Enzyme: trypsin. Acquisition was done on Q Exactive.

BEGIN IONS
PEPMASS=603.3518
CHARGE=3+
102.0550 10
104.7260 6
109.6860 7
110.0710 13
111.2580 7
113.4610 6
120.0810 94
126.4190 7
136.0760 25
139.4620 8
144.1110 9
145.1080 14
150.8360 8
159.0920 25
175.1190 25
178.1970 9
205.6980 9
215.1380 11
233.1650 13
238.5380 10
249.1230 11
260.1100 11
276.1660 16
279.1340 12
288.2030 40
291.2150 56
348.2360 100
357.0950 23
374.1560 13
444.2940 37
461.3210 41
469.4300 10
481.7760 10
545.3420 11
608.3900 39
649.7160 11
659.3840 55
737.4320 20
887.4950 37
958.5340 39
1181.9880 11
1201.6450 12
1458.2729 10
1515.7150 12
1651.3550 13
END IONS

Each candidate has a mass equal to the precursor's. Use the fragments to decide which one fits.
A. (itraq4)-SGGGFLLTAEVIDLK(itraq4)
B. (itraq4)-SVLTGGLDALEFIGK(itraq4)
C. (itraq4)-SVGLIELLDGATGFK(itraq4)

(B)

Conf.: high
Assignments: immonium E at 102.0550; immonium F at 120.0810; cleaved tag at 145.1080; internal LT at 215.1380; y1 at 291.2150; y2 at 348.2360; b3 at 444.2940; y3 at 461.3210; b4 at 545.3420; y4 at 608.3900; b6 at 659.3840; y5 at 737.4320; b8 at 887.4950; b9 at 958.5340